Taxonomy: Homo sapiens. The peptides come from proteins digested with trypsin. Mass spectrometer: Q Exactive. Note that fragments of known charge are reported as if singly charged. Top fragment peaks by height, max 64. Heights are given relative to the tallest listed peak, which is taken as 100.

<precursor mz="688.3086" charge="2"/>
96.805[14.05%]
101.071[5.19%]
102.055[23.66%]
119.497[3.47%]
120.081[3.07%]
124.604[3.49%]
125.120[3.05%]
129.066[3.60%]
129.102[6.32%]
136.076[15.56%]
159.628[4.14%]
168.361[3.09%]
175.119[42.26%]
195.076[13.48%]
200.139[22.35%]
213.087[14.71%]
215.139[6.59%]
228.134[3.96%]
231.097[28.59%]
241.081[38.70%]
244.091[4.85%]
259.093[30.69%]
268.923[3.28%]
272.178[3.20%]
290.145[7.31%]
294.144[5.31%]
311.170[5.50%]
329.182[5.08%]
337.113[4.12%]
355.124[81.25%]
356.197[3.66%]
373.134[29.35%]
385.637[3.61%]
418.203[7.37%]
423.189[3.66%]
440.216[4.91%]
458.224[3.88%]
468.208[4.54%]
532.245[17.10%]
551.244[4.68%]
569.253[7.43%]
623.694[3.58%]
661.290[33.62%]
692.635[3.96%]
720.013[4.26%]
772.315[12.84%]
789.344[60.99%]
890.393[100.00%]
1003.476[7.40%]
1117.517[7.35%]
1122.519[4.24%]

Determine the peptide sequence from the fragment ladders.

For the precursor at m/z 688.3086 in charge state 2+, the neutral mass is 1374.603 Da.

y ladder, read from the C-terminal end, beginning with water plus a proton (19.018):
y1 175.119: +156.101 = R
y2 290.145: +115.026 = D
y3 418.203: +128.058 = Q
y4 532.245: +114.042 = N
y5 661.290: +129.045 = E
y6 789.344: +128.054 = Q
y7 890.393: +101.049 = T
y8 1003.476: +113.083 = L/I
y9 1117.517: +114.041 = N
Final y -> MH+: 258.09 = a mass that would fit E + E

b series, read from the N-terminus, starting from a proton (1.007):
b2 259.093: +258.086 = a mass that would fit E + E
b3 373.134: +114.041 = N

Combined: [gap 258.086]NLTQENQDR. These steps give only the mass of each gap. L = Leu or Ile.

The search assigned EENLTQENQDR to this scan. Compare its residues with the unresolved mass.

EE accounts for the 258.086 gap (calc. 258.085).
Total: 1374.601 Da calculated, 1374.603 Da from the precursor.

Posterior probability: 0.99
Ion assignments: 101.071 -> imm. Q; 102.055 -> a1; 175.119 -> y1; 200.139 -> internal-NL-CO; 215.139 -> internal-LT; 228.134 -> internal-NL; 231.097 -> a2; 241.081 -> b2-H2O; 244.091 -> internal-EN; 259.093 -> b2; 290.145 -> y2; 311.170 -> internal-NLT-H2O; 329.182 -> internal-NLT; 355.124 -> b3-H2O; 373.134 -> b3; 418.203 -> y3; 458.224 -> internal-ENLT; 468.208 -> b4-H2O; 532.245 -> y4; 569.253 -> b5-H2O; 661.290 -> y5; 772.315 -> y6-NH3; 789.344 -> y6; 890.393 -> y7; 1003.476 -> y8; 1117.517 -> y9